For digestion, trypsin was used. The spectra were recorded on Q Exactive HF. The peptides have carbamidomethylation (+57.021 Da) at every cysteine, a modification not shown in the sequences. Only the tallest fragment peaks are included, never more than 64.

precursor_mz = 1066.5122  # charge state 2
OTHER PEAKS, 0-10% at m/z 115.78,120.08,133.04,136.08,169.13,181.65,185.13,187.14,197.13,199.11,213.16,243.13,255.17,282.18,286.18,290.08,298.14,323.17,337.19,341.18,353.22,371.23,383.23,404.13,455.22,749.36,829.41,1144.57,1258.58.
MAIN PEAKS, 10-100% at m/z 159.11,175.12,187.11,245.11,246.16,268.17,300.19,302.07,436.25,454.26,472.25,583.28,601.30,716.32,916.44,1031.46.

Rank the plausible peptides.
#1 SVIATLCENLDSLDEPEAR	firm, 99%

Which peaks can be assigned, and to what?
ion	m/z
imm. C(cam)	133.04
a2	159.11
y1	175.12
internal IA	185.13
b2	187.11
internal VI	213.16
y2	246.16
internal IAT-H2O	268.17
b3-H2O	282.18
internal IAT	286.18
internal CE	290.08
internal PEA	298.14
b3	300.19
b4-H2O	353.22
b4	371.23
internal CEN	404.13
b5-H2O	454.26
y4-NH3	455.22
y4	472.25
y5-H2O	583.28
y5	601.30
y6	716.32
y7	829.41
y8	916.44
y9	1031.46
y11	1258.58

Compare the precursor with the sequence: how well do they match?
The theoretical value, m/z 1066.5124, yields a relative error of -0.2 ppm.

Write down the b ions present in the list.
b2, b3 and b4.